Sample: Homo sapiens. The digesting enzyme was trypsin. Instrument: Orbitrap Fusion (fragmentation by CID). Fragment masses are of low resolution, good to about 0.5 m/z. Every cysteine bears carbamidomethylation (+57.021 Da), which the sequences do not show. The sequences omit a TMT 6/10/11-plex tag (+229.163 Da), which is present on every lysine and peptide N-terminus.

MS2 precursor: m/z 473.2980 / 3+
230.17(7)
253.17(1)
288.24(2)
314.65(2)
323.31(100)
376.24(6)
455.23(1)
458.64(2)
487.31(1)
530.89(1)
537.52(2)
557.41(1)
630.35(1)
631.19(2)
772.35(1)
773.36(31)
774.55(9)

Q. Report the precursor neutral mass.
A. It is 1416.872 Da, since (m/z − 1.00728) × 3 gives that value.

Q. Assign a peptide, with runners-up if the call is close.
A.
1) DLVTDLRK (95%)

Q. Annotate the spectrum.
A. y5^3+ 288.24, y3^2+ 323.31, y1 376.24, b5 773.36, b5 iso1 774.55

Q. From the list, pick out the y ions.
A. y1, y3 and y5.

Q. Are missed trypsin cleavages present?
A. 1 missed, following R7.

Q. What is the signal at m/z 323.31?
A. The ion y3^2+ accounts for m/z 323.31: the last 3 residues (LRK), charge 2+.

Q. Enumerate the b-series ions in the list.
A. b5.